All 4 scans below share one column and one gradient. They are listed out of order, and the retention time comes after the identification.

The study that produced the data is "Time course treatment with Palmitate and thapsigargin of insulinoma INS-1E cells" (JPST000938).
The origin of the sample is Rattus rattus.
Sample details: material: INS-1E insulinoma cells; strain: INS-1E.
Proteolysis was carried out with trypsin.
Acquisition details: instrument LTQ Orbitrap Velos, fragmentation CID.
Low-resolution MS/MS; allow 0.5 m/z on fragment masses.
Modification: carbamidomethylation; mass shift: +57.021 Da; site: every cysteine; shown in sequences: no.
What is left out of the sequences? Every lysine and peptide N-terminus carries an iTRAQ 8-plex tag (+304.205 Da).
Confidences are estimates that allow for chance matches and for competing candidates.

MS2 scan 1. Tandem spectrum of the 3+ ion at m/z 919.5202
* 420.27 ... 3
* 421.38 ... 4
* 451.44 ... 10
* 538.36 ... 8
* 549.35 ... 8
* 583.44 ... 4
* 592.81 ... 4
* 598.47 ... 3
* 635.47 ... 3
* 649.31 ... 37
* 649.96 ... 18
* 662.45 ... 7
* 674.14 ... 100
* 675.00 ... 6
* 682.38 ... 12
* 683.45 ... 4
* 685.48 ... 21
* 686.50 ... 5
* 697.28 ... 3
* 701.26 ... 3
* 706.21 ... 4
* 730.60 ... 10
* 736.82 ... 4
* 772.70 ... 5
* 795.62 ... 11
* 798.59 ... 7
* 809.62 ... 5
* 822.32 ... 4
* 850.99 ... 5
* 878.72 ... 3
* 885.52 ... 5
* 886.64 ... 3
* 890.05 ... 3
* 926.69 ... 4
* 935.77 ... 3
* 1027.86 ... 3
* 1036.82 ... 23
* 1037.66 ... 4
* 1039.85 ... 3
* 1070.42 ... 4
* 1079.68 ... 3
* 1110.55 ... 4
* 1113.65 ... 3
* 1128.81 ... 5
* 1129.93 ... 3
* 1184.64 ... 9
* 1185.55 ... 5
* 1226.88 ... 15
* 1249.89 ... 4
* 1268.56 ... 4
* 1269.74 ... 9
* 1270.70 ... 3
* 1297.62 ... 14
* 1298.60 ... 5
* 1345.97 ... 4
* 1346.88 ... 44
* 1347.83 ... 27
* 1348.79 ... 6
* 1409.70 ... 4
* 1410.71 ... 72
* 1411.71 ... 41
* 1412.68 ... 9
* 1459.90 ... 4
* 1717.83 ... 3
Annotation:
| m/z | ion |
|---|---|
| 674.14 | y9++ |
| 1410.71 | b9+ |
| 1346.88 | y9+ |
| 1411.71 | b9+ 13C |
| 649.31 | b8++ |
| 1347.83 | y9+ 13C |
| 1036.82 | b15++ |
| 685.48 | y3+ |
| 1297.62 | b8+ |
| 682.38 | b3+ |
| 795.62 | b4+ |
| 730.60 | y10++ |
| 451.44 | y1+ |
| 1184.64 | b7+ |
| 1269.74 | a8+ |
| 538.36 | y2+ |
| 798.59 | y4+ |
| 1298.60 | b8+ 13C |
| 686.50 | y3+ 13C |
| 1185.55 | b7+ 13C |
| 1070.42 | b6+ |
| 1459.90 | y10+ |
| 683.45 | b3+ 13C |
| 583.44 | b2+ |
| 1249.89 | y8+ |
| 926.69 | y5+ |
| 420.27 | b1+ |
| 1717.83 | b12+ |
Likeliest peptide: DYVLDCNILPPLLQLFSK
Posterior probability: 99%
RT (min): 97.1

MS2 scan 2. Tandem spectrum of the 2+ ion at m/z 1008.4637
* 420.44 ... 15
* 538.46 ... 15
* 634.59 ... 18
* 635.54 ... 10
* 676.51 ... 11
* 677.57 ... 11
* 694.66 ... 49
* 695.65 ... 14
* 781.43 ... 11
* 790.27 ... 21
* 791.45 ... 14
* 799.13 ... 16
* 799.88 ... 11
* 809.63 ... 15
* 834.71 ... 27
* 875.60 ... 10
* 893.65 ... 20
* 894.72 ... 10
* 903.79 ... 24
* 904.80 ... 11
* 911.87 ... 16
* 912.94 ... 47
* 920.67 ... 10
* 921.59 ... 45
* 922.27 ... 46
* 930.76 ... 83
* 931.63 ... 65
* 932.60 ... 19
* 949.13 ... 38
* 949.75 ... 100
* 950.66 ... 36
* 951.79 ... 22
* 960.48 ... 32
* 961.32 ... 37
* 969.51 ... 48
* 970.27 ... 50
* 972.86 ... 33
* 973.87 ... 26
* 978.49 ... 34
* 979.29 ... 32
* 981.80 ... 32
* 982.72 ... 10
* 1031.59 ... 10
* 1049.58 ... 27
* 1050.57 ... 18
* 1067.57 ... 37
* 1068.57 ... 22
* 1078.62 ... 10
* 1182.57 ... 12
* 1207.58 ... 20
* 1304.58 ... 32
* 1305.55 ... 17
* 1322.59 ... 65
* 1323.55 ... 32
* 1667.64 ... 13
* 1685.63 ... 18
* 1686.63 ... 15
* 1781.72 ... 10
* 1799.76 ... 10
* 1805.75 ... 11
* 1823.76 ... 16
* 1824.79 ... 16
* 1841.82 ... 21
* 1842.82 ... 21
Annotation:
| m/z | ion |
|---|---|
| 949.75 | b5+ |
| 1322.59 | b8+ |
| 694.66 | y5+ |
| 1067.57 | y8+ |
| 950.66 | b5+ 13C |
| 1323.55 | b8+ 13C |
| 834.71 | b4+ |
| 1049.58 | y8-H2O+ |
| 1068.57 | y8+ 13C |
| 1841.82 | b12+ |
| 1842.82 | b12+ 13C |
| 1207.58 | b7+ |
| 1685.63 | b11+ |
| 1050.57 | y8-H2O+ 13C |
| 799.13 | y12++ |
| 809.63 | y6+ |
| 420.44 | b1+ |
| 1686.63 | b11+ 13C |
| 695.65 | y5+ 13C |
| 1182.57 | y9+ |
| 676.51 | y5-H2O+ |
| 920.67 | y7-H2O+ |
| 1078.62 | b6+ |
Likeliest peptide: DREEDEEDAYERR
Posterior probability: 99%
RT (min): 11.4

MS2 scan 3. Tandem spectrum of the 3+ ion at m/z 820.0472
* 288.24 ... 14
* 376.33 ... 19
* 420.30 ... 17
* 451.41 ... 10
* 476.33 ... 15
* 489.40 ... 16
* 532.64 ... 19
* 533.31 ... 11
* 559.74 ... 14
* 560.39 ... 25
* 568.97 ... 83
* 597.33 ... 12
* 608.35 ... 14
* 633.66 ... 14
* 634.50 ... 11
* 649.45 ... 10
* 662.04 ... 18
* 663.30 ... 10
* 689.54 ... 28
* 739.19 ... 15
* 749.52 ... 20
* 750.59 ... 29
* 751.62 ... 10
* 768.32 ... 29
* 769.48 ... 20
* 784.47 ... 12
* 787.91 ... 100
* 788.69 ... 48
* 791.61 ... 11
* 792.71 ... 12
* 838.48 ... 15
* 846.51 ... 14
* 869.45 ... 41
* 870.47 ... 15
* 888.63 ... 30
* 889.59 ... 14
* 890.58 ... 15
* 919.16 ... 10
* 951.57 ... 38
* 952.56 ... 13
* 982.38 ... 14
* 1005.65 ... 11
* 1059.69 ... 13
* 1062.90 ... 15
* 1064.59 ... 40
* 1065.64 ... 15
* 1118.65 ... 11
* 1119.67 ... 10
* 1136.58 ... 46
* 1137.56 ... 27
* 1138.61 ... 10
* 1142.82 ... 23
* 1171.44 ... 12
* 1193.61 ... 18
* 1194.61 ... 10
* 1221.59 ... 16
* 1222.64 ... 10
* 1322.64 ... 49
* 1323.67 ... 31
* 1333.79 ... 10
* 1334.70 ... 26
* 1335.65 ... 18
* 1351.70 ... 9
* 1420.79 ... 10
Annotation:
| m/z | ion |
|---|---|
| 568.97 | y9++ |
| 1322.64 | b8+ |
| 1136.58 | y9+ |
| 869.45 | y6+ |
| 1064.59 | b6+ |
| 951.57 | b5+ |
| 1323.67 | b8+ 13C |
| 768.32 | y5+ |
| 1137.56 | y9+ 13C |
| 1142.82 | b16++ |
| 662.04 | b8++ |
| 1193.61 | b7+ |
| 739.19 | b10++ |
| 1065.64 | b6+ 13C |
| 870.47 | y6+ 13C |
| 838.48 | b4+ |
| 982.38 | y7+ |
| 608.35 | y4+ |
| 952.56 | b5+ 13C |
| 1194.61 | b7+ 13C |
Likeliest peptide: QM[+15.9949]EELIEEPGLTCCICR
Posterior probability: 99%
RT (min): 63.1

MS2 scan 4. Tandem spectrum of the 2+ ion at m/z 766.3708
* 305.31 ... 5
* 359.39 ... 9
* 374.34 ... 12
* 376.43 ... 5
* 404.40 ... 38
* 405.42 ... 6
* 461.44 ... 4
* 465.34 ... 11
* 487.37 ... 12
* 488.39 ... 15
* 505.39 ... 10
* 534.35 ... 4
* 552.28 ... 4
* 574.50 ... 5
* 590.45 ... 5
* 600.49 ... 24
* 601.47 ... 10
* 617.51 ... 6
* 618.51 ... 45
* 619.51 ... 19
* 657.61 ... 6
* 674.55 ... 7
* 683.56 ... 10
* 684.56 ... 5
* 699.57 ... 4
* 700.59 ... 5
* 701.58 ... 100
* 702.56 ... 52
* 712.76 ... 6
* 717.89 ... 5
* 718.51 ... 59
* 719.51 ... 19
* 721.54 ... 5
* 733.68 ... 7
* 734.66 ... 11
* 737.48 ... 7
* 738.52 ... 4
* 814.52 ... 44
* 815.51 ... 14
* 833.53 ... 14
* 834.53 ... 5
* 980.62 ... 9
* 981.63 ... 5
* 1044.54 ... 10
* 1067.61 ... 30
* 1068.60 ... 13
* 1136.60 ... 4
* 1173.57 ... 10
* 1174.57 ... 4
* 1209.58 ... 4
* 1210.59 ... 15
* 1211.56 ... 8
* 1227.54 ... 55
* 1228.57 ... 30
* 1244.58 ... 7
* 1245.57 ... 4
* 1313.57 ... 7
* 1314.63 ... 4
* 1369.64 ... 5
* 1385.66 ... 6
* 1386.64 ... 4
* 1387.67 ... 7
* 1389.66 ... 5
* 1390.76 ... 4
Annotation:
| m/z | ion |
|---|---|
| 718.51 | y6+ |
| 814.52 | b4+ |
| 1067.61 | y9+ |
| 600.49 | y5-NH3+ |
| 719.51 | y6+ 13C |
| 488.39 | y4+ |
| 833.53 | y7+ |
| 1068.60 | y9+ 13C |
| 465.34 | b1+ |
| 1044.54 | b6+ |
| 601.47 | y5-NH3+ 13C |
| 1173.57 | b7+ |
| 359.39 | y3+ |
| 980.62 | y8+ |
| 1244.58 | b8+ |
| 617.51 | y5+ |
| 981.63 | y8+ 13C |
| 700.59 | y6-H2O+ |
| 834.53 | y7+ 13C |
| 552.28 | b2+ |
| 699.57 | b3+ |
| 1245.57 | b8+ 13C |
| 1174.57 | b7+ 13C |
Likeliest peptide: CSFDTEEALR
Posterior probability: 99%
RT (min): 48.2